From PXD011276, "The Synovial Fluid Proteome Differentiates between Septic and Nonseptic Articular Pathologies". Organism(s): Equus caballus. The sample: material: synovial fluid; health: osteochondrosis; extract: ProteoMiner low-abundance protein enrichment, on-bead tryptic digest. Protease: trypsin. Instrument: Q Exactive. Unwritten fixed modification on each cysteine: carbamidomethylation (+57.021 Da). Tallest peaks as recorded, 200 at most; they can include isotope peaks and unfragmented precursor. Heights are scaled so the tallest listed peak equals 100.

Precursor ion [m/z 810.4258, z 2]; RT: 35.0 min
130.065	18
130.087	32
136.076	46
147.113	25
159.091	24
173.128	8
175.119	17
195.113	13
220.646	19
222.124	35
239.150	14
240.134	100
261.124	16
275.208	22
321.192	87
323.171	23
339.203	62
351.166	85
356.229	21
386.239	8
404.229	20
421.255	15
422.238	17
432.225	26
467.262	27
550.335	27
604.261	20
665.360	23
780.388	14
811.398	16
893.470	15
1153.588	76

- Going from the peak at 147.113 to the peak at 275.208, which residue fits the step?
  Difference 128.095, in line with lysine (K) (residue mass 128.095).

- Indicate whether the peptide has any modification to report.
  Yes, the peptide carries cyclisation to pyroglutamate on the N-terminus.

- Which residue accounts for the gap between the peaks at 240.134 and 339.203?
  The peaks are 99.069 apart, matching valine (V) with residue mass 99.068.

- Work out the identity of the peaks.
  147.113 -> y1 +K, 275.208 -> y2 +K, 550.335 -> y4 +FQ, 665.360 -> y5 +D, 780.388 -> y6 +D, 893.470 -> y7 +L, 1153.588 -> y9 +PY, 240.134 -> b2 +(pyro)-QK, 339.203 -> b3 +V, 467.262 -> b4 +Q, 130.087 -> y1-17, 386.239 -> y3-17, 222.124 -> b2-18, 321.192 -> b3-18, 261.124 -> int. PY, 356.229 -> int. KVQ, 404.229 -> int. FQK, 604.261 -> int. PYLDD, 136.076 -> imm Y

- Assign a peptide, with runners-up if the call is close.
  (pyro)-QKVQPYLDDFQKK - firm

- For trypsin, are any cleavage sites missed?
  2 altogether: after K2 and K12.

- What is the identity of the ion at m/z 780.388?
  The ion y6 accounts for m/z 780.388: the last 6 residues (DDFQKK), charge 1+.

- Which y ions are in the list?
  y1, y2, y4, y5, y6, y7 and y9.